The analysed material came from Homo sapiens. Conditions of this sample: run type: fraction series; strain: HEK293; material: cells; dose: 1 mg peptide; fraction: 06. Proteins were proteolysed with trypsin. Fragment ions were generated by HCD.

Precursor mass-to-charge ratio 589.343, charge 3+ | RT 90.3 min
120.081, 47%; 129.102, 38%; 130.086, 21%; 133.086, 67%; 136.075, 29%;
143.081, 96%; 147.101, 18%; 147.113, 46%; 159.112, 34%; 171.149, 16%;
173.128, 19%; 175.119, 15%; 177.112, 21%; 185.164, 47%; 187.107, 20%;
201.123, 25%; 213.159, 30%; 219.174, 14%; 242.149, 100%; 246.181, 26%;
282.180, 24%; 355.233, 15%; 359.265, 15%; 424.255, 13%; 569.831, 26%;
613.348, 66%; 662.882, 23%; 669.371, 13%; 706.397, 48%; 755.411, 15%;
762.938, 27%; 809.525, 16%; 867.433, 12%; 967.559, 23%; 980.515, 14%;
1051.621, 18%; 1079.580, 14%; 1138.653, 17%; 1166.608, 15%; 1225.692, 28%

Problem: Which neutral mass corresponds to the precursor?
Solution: Result 1765.007 Da; calc: (m/z − 1.00728) × 3.

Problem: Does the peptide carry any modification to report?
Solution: Yes, this peptide has carbamylation on the N-terminus.

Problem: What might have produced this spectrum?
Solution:
- [Carbamyl]-VVLSVSSGGQHTVLLVK (confidence 99%)

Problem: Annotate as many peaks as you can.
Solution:
- y1-H2O, 129.102
- y1-NH3, 130.086
- b1, 143.081
- y1, 147.113
- internal SV-CO, 159.112
- internal LS-CO, 173.128
- internal VL-CO, 185.164
- internal SV, 187.107
- internal LS, 201.123
- internal VL, 213.159
- b2, 242.149
- y2, 246.181
- b3, 355.233
- y3, 359.265
- b4-H2O, 424.255
- y11^2, 569.831
- y12^2, 613.348
- y13^2, 662.882
- y14^2, 706.397
- y15^2, 762.938
- y7, 809.525
- y10, 1051.621
- y11, 1138.653
- y12, 1225.692

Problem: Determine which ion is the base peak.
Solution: m/z 242.149 corresponds to b2, i.e. the first 2 residues (VV), charge 1+.

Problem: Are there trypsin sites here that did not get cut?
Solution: There are none.

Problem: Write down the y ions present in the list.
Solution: y1, y2, y3, y7, y10, y11, y12, y13, y14 and y15.

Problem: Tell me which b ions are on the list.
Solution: b1, b2 and b3.